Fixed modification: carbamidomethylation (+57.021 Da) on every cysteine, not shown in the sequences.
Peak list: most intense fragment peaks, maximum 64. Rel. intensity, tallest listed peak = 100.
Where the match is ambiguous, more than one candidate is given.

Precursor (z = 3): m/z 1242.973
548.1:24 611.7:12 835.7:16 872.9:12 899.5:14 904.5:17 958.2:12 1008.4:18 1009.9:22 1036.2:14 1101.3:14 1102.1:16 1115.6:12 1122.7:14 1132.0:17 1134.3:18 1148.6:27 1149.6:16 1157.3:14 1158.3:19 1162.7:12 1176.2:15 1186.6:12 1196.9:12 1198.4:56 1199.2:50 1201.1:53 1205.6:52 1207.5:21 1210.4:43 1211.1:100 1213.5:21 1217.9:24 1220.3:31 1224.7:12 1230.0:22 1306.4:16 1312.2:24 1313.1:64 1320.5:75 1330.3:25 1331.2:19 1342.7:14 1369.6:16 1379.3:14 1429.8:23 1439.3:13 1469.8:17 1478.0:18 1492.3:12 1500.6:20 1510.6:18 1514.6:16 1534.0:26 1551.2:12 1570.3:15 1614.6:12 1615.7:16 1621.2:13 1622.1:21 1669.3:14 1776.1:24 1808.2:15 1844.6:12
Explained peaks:
548.1 y4
899.5 b17(2+)
1162.7 b11-NH3
1198.4 b23(2+)
1201.1 y9
1217.9 y21(2+)
1313.1 b25(2+)
1330.3 y10
1331.2 y10 iso1
1429.8 y11
1500.6 y12
1615.7 y13
1622.1 y28(2+)
Candidate sequences:
- TGVLIPIPQYPLYSAALAELDAVQ[Deamidated]VDYYLDEER picked at isotope +1 [medium]
- TGVLIPIPQ[Deamidated]YPLYSAALAELDAVQ[Deamidated]VDYYLDEER [very low]
The 1 Da shift has two readings: isotope or deamidation.
Neutral mass: 3725.897 Da (M+1 peak)

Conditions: The peptides come from proteins digested with trypsin. Fragmentation used: CID. The fragment scans are low resolution (about ±0.5 m/z).